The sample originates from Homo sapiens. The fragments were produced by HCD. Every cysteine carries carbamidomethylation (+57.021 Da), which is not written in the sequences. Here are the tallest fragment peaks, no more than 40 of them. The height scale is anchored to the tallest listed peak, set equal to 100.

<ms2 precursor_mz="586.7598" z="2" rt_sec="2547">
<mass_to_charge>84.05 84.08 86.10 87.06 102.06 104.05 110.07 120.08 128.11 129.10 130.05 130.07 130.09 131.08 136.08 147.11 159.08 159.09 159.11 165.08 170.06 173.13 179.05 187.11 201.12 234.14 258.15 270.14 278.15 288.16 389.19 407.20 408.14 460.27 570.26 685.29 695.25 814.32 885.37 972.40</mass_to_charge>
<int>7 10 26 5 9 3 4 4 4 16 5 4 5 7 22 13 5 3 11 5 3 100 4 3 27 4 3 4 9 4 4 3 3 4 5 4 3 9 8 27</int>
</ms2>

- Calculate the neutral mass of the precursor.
  Neutral mass: 1171.505 Da; formula: (m/z − 1.00728) × 2.

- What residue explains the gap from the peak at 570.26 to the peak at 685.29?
  Between the peaks lies a gap of 115.03, matching aspartate (D), for which the residue mass is 115.03.

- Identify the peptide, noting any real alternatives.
  SLSAEDYEMK, probability 0.99

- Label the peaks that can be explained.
  y1 +K: 147.11
y2 +M: 278.15
y3 +E: 407.20
y4 +Y: 570.26
y5 +D: 685.29
y6 +E: 814.32
y7 +A: 885.37
y8 +S: 972.40
b2 +SL: 201.12
b3 +S: 288.16
y1-H2O: 129.10
y1-NH3: 130.09
y3-H2O: 389.19
b3-H2O: 270.14
a2: 173.13
int. SA-CO: 131.08
int. SA: 159.08
int. EDY: 408.14
imm. E-H2O: 84.05
imm. K-NH3: 84.08
imm. L/I: 86.10
imm. E: 102.06
imm. M: 104.05
imm. Y: 136.08

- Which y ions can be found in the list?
  y1, y2, y3, y4, y5, y6, y7 and y8.

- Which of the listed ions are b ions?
  b2 and b3.